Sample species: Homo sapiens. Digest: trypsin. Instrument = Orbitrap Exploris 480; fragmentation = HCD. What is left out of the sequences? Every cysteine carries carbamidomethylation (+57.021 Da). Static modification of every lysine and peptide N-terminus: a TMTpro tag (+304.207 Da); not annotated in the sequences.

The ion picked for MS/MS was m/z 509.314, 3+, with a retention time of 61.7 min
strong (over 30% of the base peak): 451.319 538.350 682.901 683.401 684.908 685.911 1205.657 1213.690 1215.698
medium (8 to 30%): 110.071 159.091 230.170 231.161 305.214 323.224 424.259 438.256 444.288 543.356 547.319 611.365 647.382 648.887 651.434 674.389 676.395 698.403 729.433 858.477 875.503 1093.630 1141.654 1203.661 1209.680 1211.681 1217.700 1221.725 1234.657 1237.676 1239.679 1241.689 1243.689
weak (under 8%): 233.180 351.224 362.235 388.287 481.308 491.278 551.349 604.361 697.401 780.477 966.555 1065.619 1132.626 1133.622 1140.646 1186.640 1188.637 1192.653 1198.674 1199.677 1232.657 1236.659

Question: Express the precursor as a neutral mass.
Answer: 1524.920 Da, i.e. (m/z − 1.00728) × 3.

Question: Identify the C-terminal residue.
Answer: K, lysine.

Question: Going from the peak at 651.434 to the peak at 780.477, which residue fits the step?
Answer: Delta = 129.043; match: glutamate (E) (residue mass 129.043).

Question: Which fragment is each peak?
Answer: 538.350 is y2, 451.319 is y1, 159.091 is imm(W), 438.256 is b4 2+, 543.356 is b2-NH3, 858.477 is b4-NH3, 651.434 is y3, 875.503 is b4, 305.214 is whole tag, 729.433 is b3-NH3, 231.161 is b1 2+, 780.477 is y4, 1065.619 is y6, 966.555 is y5

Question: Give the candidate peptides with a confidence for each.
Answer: RVWELSK
Conf.: 99%

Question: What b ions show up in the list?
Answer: b1 and b4.

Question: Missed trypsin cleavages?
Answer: The sequence shows 1: after R1.

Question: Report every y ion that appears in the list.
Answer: y1, y2, y3, y4, y5 and y6.